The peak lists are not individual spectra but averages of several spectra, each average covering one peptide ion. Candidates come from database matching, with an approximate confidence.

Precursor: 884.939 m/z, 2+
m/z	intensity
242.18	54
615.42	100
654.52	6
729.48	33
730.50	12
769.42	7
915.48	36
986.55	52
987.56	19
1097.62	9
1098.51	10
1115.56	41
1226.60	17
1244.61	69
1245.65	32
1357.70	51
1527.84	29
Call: LQGLIEEADANPNDAAK
P(correct): 0.99
PTMs: none
Theoretical neutral mass: 1767.8639 Da
Share of listed intensity explained: 99%
Fragment ions:
| m/z | ion |
|---|---|
| 242.18 | b2 |
| 615.42 | y6 |
| 654.52 | b6 |
| 729.48 | y7 |
| 730.50 | y7 13C |
| 915.48 | y9 |
| 986.55 | y10 |
| 987.56 | y10 13C |
| 1097.62 | y11-H2O |
| 1098.51 | y11-NH3 |
| 1115.56 | y11 |
| 1226.60 | y12-H2O |
| 1244.61 | y12 |
| 1245.65 | y12 13C |
| 1357.70 | y13 |
| 1527.84 | y15 |

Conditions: The sample under study is from Zea mays. The fragmentation method was HCD. Low-resolution MS/MS; allow 0.5 m/z on fragment masses.